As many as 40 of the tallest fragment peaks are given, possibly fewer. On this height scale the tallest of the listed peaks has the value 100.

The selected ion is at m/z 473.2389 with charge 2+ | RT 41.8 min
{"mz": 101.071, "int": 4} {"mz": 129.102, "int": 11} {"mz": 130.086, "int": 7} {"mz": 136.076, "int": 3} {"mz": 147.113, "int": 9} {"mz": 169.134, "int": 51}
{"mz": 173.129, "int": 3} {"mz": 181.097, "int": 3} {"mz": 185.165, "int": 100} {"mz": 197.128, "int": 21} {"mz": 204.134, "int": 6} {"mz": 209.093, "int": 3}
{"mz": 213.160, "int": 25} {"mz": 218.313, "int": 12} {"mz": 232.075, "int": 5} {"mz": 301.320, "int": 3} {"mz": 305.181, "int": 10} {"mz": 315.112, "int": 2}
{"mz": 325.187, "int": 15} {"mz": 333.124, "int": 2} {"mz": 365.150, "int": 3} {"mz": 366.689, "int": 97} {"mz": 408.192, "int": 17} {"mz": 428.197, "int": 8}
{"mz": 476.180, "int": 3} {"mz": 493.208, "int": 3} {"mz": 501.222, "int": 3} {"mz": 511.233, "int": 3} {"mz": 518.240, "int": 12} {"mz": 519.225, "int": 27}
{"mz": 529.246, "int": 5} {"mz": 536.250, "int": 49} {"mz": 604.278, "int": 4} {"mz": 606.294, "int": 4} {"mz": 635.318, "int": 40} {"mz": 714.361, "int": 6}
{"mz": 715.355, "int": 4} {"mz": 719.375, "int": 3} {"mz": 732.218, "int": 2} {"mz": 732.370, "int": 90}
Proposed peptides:
  EPLLQCDK 90%
Mods: none
Chemical formula: C40H68N10O14S
Calculated monoisotopic mass: 944.4637 Da
Backbone bonds with an ion: 5 of 7
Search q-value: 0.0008
Marked peaks:
{"mz": 101.071, "int": 4}[imm(Q)] {"mz": 129.102, "int": 11}[y1-H2O] {"mz": 130.086, "int": 7}[y1-NH3] {"mz": 136.076, "int": 3}[n/a] {"mz": 147.113, "int": 9}[y1] {"mz": 169.134, "int": 51}[n/a]
{"mz": 173.129, "int": 3}[n/a] {"mz": 181.097, "int": 3}[n/a] {"mz": 185.165, "int": 100}[n/a] {"mz": 197.128, "int": 21}[n/a] {"mz": 204.134, "int": 6}[n/a] {"mz": 209.093, "int": 3}[b2-H2O]
{"mz": 213.160, "int": 25}[n/a] {"mz": 218.313, "int": 12}[n/a] {"mz": 232.075, "int": 5}[n/a] {"mz": 301.320, "int": 3}[n/a] {"mz": 305.181, "int": 10}[n/a] {"mz": 315.112, "int": 2}[n/a]
{"mz": 325.187, "int": 15}[n/a] {"mz": 333.124, "int": 2}[n/a] {"mz": 365.150, "int": 3}[y3] {"mz": 366.689, "int": 97}[n/a] {"mz": 408.192, "int": 17}[n/a] {"mz": 428.197, "int": 8}[n/a]
{"mz": 476.180, "int": 3}[y4-NH3] {"mz": 493.208, "int": 3}[y4] {"mz": 501.222, "int": 3}[n/a] {"mz": 511.233, "int": 3}[n/a] {"mz": 518.240, "int": 12}[n/a] {"mz": 519.225, "int": 27}[n/a]
{"mz": 529.246, "int": 5}[n/a] {"mz": 536.250, "int": 49}[n/a] {"mz": 604.278, "int": 4}[n/a] {"mz": 606.294, "int": 4}[y5] {"mz": 635.318, "int": 40}[n/a] {"mz": 714.361, "int": 6}[n/a]
{"mz": 715.355, "int": 4}[n/a] {"mz": 719.375, "int": 3}[y6] {"mz": 732.218, "int": 2}[n/a] {"mz": 732.370, "int": 90}[n/a]

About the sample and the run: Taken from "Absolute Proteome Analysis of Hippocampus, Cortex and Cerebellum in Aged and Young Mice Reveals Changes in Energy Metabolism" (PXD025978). The sample is from Mus musculus. Recorded for this sample: strain: C57BL/10J; extract: SDS lysate, MED FASP LysC and trypsin digest. Digestion enzyme: trypsin. Fragmentation by HCD; spectra measured on Q Exactive HF.